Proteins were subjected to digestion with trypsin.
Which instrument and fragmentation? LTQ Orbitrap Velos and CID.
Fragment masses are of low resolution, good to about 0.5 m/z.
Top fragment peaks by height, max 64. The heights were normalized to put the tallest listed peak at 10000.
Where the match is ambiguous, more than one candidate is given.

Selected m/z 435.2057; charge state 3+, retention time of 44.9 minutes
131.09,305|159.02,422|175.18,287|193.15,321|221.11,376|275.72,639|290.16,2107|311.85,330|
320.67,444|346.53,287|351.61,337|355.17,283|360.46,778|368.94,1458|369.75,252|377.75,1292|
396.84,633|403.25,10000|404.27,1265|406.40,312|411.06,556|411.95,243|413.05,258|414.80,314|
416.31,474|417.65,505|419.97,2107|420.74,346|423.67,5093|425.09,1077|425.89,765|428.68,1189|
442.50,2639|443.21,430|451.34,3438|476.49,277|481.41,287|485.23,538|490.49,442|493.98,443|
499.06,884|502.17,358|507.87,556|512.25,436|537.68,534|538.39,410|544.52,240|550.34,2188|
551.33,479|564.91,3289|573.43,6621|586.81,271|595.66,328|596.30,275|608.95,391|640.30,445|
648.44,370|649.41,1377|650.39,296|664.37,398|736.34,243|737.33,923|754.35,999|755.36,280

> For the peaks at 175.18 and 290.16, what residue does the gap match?
Here the gap is 114.98, a match for aspartate (D) with its residue mass of 115.03.

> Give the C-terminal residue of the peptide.
The residue is arginine (R).

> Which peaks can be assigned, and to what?
ion	m/z
y1 +R	175.18
y2 +D	290.16
y3 +L	403.25
y4 +F	550.34
y5 +N	664.37
y6²⁺ +Q	396.84
y9²⁺ +THD	573.43
y10²⁺ +A	608.95
b2 +SA	159.02
b5 +THD	512.25
b6 +Q	640.30
b6²⁺	320.67
b7 +N	754.35
b7²⁺	377.75
b8²⁺ +F	451.34
b7-H2O	736.34
b7-NH3	737.33
b7-H2O²⁺	368.94
a2	131.09
b9-H2O²⁺ or b9-NH3²⁺	499.06
y3 13C	404.27
y4 13C	551.33
b7 13C	755.36

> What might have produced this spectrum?
SATHDQNFLDR (99%)